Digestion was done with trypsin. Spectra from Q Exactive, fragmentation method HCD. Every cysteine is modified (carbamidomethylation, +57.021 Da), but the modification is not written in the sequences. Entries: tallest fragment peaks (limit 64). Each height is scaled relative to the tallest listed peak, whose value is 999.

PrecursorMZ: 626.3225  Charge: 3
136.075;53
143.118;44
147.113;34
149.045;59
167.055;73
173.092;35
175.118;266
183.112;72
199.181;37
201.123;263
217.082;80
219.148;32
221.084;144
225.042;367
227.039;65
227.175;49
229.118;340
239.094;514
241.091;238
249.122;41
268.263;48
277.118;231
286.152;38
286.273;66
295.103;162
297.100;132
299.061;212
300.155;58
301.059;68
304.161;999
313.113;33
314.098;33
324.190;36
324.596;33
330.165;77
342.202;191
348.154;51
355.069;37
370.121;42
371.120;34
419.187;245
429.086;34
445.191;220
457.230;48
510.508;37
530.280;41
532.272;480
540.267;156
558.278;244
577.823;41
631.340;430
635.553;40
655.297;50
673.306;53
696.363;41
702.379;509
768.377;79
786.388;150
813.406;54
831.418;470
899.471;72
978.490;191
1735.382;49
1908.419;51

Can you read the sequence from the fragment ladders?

Precursor (3+) at m/z 626.3225: neutral mass 1875.946 Da.

The y ladder begins at 19.018 (water plus a proton) and is read from the C-terminus:
y1 175.118: +156.100 = R
y2 304.161: +129.043 = E
y3 419.187: +115.026 = D
y4 532.272: +113.085 = L/I
y5 631.340: +99.068 = V
y6 702.379: +71.039 = A
y7 831.418: +129.039 = E
y8 978.490: +147.072 = F
Last y ion to MH+: 898.46 = a gap, left open

b-ion ladder, read starting at the N-terminus, from a single proton (1.007):
b2 229.118: +228.111 = a gap consistent with D + L/I, or E + V, or M + P
b3 330.165: +101.047 = T
b4 445.191: +115.026 = D
b5 558.278: +113.087 = L/I
b7 786.388: +228.110 = a gap consistent with D + L/I, or E + V, or M + P
b8 899.471: +113.083 = L/I

From these steps alone: [gap 228.111]TDL[gap 228.110]LFEAVLDER. L stands for leucine or isoleucine, which have the same mass.

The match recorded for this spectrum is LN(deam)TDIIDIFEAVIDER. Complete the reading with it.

- LN(deam): calculated 228.111, observed 228.111
- ID: calculated 228.111, observed 228.110
Total: 1875.947 Da calculated, 1875.946 Da from the precursor.

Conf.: 98%
Annotated peaks:
| m/z | ion |
|---|---|
| 175.118 | y1 |
| 304.161 | y2 |
| 419.187 | y3 |
| 532.272 | y4 |
| 631.340 | y5 |
| 702.379 | y6 |
| 831.418 | y7 |
| 978.490 | y8 |
| 229.118 | b2 |
| 330.165 | b3 |
| 445.191 | b4 |
| 558.278 | b5 |
| 786.388 | b7 |
| 899.471 | b8 |
| 286.152 | y2-H2O |
| 813.406 | y7-H2O |
| 540.267 | b5-H2O |
| 768.377 | b7-H2O |
| 201.123 | a2 |
| 530.280 | a5 |
| 199.181 | internal II-CO |
| 217.082 | internal N(deam)T |
| 227.175 | internal II |
| 249.122 | internal FE-CO |
| 277.118 | internal FE |
| 300.155 | internal EAV |
| 342.202 | internal DII |
| 348.154 | internal FEA |
| 457.230 | internal DIID |